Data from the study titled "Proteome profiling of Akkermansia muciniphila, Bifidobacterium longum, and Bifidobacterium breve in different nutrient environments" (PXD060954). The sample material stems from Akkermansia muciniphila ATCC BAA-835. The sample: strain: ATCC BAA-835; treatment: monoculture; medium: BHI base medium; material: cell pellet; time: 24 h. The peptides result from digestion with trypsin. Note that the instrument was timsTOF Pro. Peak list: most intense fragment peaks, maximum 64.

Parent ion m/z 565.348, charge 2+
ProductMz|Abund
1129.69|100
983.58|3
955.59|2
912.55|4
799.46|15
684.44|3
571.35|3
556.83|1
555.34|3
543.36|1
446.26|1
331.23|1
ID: RTISLLDLAK
Certainty: very high
Chemical formula: C50H92N14O15 | Theoretical neutral mass: 1128.6867 Da | Intensity explained: 98% | Cleavages seen: 5 of 9 | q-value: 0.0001 | Order not shown by the fragments: R1-L5
Annotated peaks: y3 = 331.23; y4 = 446.26; a5 = 543.36; precursor-NH3²⁺ = 556.83; b5 = 571.35; b6 = 684.44; b7 = 799.46; b8 = 912.55; a9 = 955.59; b9 = 983.58; precursor = 1129.69